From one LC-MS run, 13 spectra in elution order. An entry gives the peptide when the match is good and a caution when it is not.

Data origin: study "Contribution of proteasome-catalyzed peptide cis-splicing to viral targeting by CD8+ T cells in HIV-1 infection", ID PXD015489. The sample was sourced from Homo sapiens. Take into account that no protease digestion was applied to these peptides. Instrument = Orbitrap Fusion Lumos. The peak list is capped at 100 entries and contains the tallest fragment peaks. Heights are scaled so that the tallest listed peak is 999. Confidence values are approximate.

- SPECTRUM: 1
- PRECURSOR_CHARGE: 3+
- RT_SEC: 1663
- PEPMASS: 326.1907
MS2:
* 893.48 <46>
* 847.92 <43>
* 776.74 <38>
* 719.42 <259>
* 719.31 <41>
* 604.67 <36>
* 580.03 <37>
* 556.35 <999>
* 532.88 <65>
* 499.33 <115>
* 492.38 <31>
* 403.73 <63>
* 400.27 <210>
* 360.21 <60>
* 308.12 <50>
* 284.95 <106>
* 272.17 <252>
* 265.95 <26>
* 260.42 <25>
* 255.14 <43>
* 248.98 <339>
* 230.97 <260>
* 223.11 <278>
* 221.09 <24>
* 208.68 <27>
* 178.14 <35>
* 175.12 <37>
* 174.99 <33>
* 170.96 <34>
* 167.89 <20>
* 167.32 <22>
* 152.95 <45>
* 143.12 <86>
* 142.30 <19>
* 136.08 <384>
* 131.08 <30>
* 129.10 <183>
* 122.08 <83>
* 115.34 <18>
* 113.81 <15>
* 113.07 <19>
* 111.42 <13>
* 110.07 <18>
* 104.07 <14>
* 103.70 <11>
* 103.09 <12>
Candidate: VASYGVKPR (very strong)
Protein: Complement factor B (CFB, P00751); Measured neutral mass: 975.550 Da; Stretches of unproven order: V1-A2
Peak identities: 175.12 (y1); 272.17 (y2); 400.27 (y3); 499.33 (y4); 556.35 (y5); 719.42 (y6); 360.21 (y6++); 403.73 (y7++); 255.14 (y2-NH3); 143.12 (a2); 221.09 (int(YG)); 308.12 (int(SYG)); 136.08 (Imm-Y)

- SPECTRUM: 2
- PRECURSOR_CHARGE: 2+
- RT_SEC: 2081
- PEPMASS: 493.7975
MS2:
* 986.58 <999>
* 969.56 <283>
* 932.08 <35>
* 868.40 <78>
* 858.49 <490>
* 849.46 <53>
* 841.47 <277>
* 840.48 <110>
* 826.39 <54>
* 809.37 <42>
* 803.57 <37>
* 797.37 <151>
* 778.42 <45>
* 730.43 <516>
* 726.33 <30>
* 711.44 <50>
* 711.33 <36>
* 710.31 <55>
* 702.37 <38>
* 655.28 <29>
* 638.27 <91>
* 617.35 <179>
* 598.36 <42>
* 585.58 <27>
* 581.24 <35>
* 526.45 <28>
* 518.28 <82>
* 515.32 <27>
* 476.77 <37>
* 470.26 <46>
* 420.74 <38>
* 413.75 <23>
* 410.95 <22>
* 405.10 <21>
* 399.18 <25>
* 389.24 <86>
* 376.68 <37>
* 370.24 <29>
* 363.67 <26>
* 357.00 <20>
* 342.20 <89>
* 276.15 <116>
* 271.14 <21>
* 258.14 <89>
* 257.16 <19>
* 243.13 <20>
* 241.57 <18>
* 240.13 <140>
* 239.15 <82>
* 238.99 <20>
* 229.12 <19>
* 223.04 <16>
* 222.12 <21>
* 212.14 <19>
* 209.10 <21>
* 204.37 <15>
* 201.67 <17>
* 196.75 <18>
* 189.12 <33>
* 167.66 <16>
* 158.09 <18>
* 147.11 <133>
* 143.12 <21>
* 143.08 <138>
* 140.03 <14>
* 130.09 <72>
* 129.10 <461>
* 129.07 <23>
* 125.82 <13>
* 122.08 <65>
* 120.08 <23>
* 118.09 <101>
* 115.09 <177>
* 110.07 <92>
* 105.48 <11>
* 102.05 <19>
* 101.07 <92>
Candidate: KQLVEIEK (very strong)
Measured neutral mass: 985.580 Da; Stretches of unproven order: none
Peak identities: 147.11 (y1); 276.15 (y2); 389.24 (y3); 518.28 (y4); 617.35 (y5); 730.43 (y6); 858.49 (y7); 257.16 (b2); 370.24 (b3); 598.36 (b5); 711.44 (b6); 840.48 (b7); 420.74 (b7++); 129.10 (y1-H2O); 130.09 (y1-NH3); 258.14 (y2-H2O); 841.47 (y7-NH3); 239.15 (b2-H2O); 240.13 (b2-NH3); 986.58 (parent); 342.20 (int(LVE)); 470.26 (int(QLVE)); 101.07 (Imm-Q); 102.05 (Imm-E)

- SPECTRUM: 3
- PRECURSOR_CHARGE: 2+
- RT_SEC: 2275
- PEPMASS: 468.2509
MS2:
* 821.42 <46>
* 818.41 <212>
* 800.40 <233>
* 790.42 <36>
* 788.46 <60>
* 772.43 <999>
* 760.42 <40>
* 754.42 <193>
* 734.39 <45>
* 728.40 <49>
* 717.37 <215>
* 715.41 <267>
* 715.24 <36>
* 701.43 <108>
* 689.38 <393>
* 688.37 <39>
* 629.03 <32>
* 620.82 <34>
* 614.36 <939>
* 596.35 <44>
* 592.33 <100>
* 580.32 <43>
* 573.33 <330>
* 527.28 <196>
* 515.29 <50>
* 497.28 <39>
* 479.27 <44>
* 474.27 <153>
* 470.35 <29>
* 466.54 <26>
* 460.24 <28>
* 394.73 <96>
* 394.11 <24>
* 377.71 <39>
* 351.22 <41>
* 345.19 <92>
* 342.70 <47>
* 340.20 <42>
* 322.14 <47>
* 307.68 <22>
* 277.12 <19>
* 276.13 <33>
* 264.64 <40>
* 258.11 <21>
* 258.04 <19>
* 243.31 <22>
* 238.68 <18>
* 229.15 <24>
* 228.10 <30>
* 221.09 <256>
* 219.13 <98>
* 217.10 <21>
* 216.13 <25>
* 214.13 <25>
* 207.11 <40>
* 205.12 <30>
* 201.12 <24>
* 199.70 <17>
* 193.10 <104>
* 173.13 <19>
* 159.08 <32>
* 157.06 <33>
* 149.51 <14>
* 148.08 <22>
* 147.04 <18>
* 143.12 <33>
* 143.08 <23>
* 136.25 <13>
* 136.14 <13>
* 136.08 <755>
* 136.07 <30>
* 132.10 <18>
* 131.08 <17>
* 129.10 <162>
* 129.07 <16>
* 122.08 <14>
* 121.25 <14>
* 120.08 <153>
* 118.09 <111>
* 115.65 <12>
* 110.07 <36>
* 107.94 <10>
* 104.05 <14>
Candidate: YGTPRAATV (strong)
Measured neutral mass: 934.487 Da; Stretches of unproven order: P4-A7
Peak identities: 118.09 (y1); 219.13 (y2); 614.36 (y6); 307.68 (y6++); 715.41 (y7); 772.43 (y8); 221.09 (b2); 322.14 (b3); 717.37 (b7); 818.41 (b8); 201.12 (y2-H2O); 596.35 (y6-H2O); 754.42 (y8-H2O); 377.71 (y8-H2O++); 800.40 (b8-H2O); 193.10 (a2); 689.38 (a7); 790.42 (a8); 131.08 (int(GT-CO)); 143.08 (int(AA)); 159.08 (int(GT)); 497.28 (int(PRAAT)); 136.08 (Imm-Y)

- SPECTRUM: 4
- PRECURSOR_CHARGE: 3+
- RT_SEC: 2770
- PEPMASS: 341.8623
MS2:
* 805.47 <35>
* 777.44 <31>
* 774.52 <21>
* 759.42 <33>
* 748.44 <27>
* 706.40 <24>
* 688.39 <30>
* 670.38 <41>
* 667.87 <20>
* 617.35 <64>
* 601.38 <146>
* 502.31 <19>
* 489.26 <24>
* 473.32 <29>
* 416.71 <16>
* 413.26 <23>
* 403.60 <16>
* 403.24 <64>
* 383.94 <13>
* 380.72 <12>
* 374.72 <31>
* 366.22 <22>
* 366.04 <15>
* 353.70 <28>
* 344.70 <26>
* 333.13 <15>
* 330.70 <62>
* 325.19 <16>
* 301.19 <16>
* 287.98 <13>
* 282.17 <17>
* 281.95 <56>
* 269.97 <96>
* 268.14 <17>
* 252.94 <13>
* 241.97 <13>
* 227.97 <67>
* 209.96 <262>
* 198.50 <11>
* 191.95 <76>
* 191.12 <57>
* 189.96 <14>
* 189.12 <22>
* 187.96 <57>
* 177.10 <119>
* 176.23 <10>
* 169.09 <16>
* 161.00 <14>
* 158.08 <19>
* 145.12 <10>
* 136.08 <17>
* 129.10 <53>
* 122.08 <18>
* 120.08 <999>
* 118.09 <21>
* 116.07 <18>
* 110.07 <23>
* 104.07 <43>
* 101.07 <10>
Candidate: FAGFQRKAV (strong)
Protein: Heterogeneous nuclear ribonucleoprotein U (HNRNPU, Q00839); Measured neutral mass: 1022.565 Da; Stretches of unproven order: F1-A2, R6-K7
Peak identities: 118.09 (y1); 189.12 (y2); 473.32 (y4); 601.38 (y5); 301.19 (y5++); 748.44 (y6); 374.72 (y6++); 805.47 (y7); 403.24 (y7++); 366.22 (y6-NH3++); 191.12 (a2); 413.26 (int(QRK)); 489.26 (int(GFQR)); 101.07 (Imm-Q); 120.08 (Imm-F)

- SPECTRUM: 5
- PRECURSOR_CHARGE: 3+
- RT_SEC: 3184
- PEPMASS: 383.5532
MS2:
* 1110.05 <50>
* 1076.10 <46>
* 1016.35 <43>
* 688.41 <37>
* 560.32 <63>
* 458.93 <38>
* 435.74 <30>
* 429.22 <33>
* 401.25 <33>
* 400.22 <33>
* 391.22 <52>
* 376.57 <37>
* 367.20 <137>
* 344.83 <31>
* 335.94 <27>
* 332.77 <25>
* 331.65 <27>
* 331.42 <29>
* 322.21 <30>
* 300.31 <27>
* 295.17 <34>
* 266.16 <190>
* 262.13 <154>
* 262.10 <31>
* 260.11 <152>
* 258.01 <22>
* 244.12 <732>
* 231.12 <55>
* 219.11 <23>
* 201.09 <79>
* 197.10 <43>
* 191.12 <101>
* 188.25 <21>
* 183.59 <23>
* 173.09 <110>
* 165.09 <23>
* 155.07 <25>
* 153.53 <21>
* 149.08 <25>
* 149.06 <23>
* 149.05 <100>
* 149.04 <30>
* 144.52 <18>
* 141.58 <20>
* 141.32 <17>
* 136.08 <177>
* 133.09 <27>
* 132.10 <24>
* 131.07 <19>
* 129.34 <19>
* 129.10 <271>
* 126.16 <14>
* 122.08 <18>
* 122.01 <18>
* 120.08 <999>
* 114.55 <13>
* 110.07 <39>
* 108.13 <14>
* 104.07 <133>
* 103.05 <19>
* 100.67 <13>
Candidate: FAEIKHKYL (strong)
Protein: Pro-cathepsin H (CTSH, P09668); Measured neutral mass: 1147.638 Da; Stretches of unproven order: F1-A2, H6-K7
Peak identities: 132.10 (y1); 295.17 (y2); 560.32 (y4); 688.41 (y5); 401.25 (y6++); 219.11 (b2); 191.12 (a2); 429.22 (int(HKY)); 110.07 (Imm-H); 120.08 (Imm-F); 136.08 (Imm-Y)

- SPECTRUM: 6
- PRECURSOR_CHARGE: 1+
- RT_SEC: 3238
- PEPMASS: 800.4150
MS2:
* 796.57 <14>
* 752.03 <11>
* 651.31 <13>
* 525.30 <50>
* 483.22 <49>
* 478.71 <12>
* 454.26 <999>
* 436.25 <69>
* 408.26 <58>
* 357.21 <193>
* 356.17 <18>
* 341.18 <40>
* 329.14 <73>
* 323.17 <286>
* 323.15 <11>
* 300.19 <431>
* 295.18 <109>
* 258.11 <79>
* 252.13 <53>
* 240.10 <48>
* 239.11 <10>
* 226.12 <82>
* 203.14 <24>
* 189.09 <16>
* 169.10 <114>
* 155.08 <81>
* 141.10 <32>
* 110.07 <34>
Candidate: STSAPGPAL (very strong)
Protein: RING finger protein 44 (RNF44, Q7L0R7); Measured neutral mass: 799.408 Da; Stretches of unproven order: S1-T2, A8-L9
Peak identities: 203.14 (y2); 300.19 (y3); 357.21 (y4); 454.26 (y5); 525.30 (y6); 189.09 (b2); 329.14 (b4-H2O); 483.22 (b6-H2O); 651.31 (b8-H2O); 141.10 (int(AP-CO)); 155.08 (int(PG)); 169.10 (int(AP)); 226.12 (int(APG)); 252.13 (int(PGP)); 323.17 (int(APGP))

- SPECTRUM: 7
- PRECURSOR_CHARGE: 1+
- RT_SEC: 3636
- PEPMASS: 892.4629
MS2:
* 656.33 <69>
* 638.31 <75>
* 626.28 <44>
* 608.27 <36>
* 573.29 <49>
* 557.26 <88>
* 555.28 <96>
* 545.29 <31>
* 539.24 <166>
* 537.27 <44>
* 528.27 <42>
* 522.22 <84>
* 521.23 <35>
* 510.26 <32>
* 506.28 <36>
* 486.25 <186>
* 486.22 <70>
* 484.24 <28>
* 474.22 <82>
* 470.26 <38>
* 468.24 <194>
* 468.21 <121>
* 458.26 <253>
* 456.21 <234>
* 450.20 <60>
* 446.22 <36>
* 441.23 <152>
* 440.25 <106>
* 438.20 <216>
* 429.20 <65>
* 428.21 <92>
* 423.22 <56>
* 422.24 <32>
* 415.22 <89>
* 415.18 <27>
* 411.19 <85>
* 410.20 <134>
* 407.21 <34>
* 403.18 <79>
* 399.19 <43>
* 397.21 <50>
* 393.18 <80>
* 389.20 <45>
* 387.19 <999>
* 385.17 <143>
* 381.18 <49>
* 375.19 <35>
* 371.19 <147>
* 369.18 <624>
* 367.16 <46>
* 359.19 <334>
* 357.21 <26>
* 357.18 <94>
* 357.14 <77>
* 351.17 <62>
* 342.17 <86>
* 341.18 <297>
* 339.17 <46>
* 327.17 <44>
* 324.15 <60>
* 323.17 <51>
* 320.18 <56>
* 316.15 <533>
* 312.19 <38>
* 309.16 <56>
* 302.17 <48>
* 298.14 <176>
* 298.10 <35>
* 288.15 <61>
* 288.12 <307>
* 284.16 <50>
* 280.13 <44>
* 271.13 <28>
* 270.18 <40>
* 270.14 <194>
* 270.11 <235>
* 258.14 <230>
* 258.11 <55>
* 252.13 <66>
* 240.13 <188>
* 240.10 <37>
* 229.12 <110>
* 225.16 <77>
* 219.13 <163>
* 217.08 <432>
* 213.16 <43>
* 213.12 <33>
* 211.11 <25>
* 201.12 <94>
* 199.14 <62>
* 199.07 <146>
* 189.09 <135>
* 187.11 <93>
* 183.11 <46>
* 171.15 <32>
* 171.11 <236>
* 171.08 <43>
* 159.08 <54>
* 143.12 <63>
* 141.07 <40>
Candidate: VASEVSTSL (strong)
Protein: Protein SON (SON, P18583); Measured neutral mass: 891.456 Da; Stretches of unproven order: V1-A2, S8-L9
Peak identities: 219.13 (y2); 320.18 (y3); 407.21 (y4); 506.28 (y5); 171.11 (b2); 258.14 (b3); 387.19 (b4); 486.25 (b5); 573.29 (b6); 201.12 (y2-H2O); 302.17 (y3-H2O); 389.20 (y4-H2O); 369.18 (b4-H2O); 468.24 (b5-H2O); 555.28 (b6-H2O); 656.33 (b7-H2O); 143.12 (a2); 359.19 (a4); 458.26 (a5); 545.29 (a6); 270.11 (int(ASE-H2O)); 270.14 (int(VST-H2O)); 288.12 (int(ASE)); 288.15 (int(VST)); 298.14 (int(SEV-H2O)); 316.15 (int(SEV)); 375.19 (int(VSTS)); 403.18 (int(SEVS))

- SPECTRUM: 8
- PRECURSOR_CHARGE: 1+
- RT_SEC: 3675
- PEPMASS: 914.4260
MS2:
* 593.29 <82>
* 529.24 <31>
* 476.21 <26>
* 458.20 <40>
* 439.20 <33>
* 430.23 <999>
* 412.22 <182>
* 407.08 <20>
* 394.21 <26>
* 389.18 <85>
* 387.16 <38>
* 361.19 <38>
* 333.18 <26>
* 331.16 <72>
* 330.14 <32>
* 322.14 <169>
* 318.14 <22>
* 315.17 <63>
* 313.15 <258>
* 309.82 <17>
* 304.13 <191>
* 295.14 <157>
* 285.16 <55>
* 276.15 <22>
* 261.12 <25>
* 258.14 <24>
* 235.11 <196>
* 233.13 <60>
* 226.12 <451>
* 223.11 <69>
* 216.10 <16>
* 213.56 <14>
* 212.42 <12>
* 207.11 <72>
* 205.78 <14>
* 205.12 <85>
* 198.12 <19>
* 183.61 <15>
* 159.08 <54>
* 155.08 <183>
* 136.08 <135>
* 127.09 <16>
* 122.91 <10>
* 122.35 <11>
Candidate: YASYPGASV (strong)
Measured neutral mass: 913.419 Da; Stretches of unproven order: Y1-A2, S8-V9
Peak identities: 205.12 (y2); 276.15 (y3); 333.18 (y4); 430.23 (y5); 593.29 (y6); 235.11 (b2); 322.14 (b3); 258.14 (y3-H2O); 315.17 (y4-H2O); 412.22 (y5-H2O); 207.11 (a2); 127.09 (int(PG-CO)); 155.08 (int(PG)); 159.08 (int(AS)); 216.10 (int(GAS)); 226.12 (int(PGA)); 233.13 (int(YP-CO)); 261.12 (int(YP)); 313.15 (int(PGAS)); 318.14 (int(YPG)); 389.18 (int(YPGA)); 136.08 (Imm-Y)

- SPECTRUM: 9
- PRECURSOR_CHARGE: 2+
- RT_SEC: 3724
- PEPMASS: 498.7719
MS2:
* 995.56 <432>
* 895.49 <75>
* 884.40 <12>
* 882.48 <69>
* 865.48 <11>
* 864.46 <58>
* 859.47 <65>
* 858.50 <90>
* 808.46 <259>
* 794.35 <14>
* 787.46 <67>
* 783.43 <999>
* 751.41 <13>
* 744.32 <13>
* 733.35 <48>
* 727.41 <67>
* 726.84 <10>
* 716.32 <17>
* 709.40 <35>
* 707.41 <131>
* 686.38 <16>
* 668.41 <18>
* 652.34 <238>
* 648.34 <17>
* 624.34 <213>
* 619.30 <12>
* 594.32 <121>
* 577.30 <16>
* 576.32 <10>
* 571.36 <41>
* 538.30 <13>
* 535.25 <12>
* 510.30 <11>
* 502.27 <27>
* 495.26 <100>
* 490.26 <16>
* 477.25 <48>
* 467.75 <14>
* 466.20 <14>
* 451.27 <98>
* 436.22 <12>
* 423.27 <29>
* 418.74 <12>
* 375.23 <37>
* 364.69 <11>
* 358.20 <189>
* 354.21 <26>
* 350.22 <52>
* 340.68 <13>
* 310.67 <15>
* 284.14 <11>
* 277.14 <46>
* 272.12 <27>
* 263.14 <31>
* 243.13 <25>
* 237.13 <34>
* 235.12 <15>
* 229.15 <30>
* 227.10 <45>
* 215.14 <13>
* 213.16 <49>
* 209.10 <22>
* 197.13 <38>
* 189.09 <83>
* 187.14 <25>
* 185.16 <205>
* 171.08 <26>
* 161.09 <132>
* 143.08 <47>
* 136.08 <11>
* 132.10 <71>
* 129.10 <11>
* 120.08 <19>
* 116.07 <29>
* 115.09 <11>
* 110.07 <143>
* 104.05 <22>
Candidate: TSTLVHPEL (very strong)
Protein: Rab11 family-interacting protein 3 (RAB11FIP3, O75154); Measured neutral mass: 995.529 Da; Stretches of unproven order: P7-E8
Peak identities: 132.10 (y1); 358.20 (y3); 495.26 (y4); 594.32 (y5); 707.41 (y6); 354.21 (y6++); 808.46 (y7); 895.49 (y8); 189.09 (b2); 243.13 (y2-H2O); 477.25 (y4-H2O); 576.32 (y5-H2O); 171.08 (b2-H2O); 272.12 (b3-H2O); 161.09 (a2); 490.26 (parent-NH3++); 350.22 (int(LVH)); 451.27 (int(TLVH)); 110.07 (Imm-H)

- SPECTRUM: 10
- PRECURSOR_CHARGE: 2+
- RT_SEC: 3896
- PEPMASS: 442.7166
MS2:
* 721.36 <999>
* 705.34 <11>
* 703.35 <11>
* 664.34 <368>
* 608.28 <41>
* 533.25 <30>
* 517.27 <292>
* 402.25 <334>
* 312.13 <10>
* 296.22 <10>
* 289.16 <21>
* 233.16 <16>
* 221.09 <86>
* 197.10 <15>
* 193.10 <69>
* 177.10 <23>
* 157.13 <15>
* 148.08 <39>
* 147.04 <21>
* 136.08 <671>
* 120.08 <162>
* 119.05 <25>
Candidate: YGFDGRGL (strong)
Protein: Heterogeneous nuclear ribonucleoprotein U-like protein 2 (HNRNPUL2, Q1KMD3); Measured neutral mass: 883.419 Da; Stretches of unproven order: G5-L8
Peak identities: 402.25 (y4); 517.27 (y5); 664.34 (y6); 721.36 (y7); 221.09 (b2); 703.35 (y7-H2O); 193.10 (a2); 120.08 (Imm-F); 136.08 (Imm-Y)

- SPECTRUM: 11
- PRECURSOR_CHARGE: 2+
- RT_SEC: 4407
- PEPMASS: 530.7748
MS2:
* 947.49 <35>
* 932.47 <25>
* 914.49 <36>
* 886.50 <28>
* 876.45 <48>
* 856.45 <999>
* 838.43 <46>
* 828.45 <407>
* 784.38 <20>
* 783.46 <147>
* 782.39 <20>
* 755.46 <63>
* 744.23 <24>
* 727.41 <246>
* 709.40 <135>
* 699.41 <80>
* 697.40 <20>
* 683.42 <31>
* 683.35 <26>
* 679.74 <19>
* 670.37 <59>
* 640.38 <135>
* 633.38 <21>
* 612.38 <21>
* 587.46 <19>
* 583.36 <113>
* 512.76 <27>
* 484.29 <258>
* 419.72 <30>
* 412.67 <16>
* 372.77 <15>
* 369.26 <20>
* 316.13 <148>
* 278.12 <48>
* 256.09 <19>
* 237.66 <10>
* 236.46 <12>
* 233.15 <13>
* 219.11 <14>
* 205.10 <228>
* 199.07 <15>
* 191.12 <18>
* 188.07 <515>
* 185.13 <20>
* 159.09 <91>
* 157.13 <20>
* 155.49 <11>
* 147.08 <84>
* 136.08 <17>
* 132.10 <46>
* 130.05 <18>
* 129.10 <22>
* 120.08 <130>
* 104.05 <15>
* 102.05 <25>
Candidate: RVIDVGSEW (strong)
Protein: Transcription initiation factor IIB (GTF2B, Q00403); Measured neutral mass: 1059.535 Da; Stretches of unproven order: R1-I3
Peak identities: 205.10 (y1); 369.26 (b3); 484.29 (b4); 583.36 (b5); 640.38 (b6); 727.41 (b7); 856.45 (b8); 316.13 (y2-H2O); 709.40 (b7-H2O); 838.43 (b8-H2O); 419.72 (b8-H2O++); 612.38 (a6); 699.41 (a7); 828.45 (a8); 102.05 (Imm-E); 159.09 (Imm-W)

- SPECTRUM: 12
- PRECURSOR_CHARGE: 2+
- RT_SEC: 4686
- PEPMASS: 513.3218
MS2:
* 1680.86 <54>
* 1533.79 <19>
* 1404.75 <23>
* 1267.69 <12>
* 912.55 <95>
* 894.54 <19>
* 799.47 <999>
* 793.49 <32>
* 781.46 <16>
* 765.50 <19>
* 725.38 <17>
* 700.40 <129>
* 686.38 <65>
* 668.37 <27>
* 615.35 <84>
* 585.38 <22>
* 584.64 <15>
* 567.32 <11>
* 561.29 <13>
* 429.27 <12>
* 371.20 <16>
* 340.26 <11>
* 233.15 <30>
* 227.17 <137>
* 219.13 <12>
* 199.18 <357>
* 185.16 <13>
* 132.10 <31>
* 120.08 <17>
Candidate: LIVDRPVTL (very strong)
Protein: NADH dehydrogenase [ubiquinone] 1 beta subcomplex subunit 10 (NDUFB10, O96000); Measured neutral mass: 1024.629 Da; Stretches of unproven order: P6-V7
Peak identities: 132.10 (y1); 233.15 (y2); 429.27 (y4); 585.38 (y5); 700.40 (y6); 799.47 (y7); 912.55 (y8); 227.17 (b2); 793.49 (b7); 894.54 (b8); 781.46 (y7-H2O); 199.18 (a2); 765.50 (a7); 371.20 (int(VDR))

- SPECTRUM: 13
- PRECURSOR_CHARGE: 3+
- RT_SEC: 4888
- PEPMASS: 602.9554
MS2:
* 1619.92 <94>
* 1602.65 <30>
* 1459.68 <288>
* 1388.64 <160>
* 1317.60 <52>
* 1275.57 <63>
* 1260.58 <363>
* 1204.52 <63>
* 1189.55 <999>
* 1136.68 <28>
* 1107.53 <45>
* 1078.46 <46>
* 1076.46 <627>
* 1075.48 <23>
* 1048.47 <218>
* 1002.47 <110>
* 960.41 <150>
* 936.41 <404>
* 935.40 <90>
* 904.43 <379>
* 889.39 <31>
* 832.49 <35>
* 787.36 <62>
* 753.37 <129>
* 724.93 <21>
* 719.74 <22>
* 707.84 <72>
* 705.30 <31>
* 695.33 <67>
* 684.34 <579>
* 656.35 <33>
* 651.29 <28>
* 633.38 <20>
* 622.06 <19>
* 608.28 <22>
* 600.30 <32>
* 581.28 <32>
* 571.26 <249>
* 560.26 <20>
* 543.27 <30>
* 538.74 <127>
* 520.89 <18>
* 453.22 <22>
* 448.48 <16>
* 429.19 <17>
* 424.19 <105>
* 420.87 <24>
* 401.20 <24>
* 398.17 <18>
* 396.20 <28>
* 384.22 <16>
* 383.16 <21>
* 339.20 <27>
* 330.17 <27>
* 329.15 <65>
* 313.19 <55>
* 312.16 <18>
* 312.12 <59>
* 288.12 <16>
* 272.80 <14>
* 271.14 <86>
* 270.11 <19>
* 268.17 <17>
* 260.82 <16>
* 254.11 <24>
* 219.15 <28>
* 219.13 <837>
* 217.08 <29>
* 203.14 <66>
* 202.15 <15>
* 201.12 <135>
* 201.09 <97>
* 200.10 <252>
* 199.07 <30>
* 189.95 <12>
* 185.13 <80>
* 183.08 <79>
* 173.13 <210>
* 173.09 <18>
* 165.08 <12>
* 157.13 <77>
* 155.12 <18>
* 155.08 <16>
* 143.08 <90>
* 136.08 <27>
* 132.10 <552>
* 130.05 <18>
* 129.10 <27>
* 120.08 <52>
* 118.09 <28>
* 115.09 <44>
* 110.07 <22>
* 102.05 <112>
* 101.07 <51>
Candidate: unidentified
Measured neutral mass: 1805.844 Da